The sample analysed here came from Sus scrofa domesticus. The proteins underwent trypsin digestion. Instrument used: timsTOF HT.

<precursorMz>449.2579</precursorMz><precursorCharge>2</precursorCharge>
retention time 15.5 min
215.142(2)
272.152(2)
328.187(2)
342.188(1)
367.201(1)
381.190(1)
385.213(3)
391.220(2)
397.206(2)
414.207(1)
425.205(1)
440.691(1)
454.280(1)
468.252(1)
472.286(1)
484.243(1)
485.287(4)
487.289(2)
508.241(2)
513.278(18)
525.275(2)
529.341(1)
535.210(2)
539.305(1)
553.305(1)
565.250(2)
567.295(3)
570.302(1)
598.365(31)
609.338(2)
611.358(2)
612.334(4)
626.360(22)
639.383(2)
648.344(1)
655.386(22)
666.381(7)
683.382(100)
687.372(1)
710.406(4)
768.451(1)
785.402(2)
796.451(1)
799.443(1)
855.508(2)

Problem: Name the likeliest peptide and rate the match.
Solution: VREQLGPV, good

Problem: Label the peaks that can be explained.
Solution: 215.142 [y2], 385.213 [b3], 414.207 [int. REQ], 513.278 [b4], 598.365 [a5], 609.338 [b5-NH3], 626.360 [b5], 655.386 [a6], 683.382 [b6]

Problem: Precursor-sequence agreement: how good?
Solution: From the calculated m/z, 449.2613, an error of -7.5 ppm follows.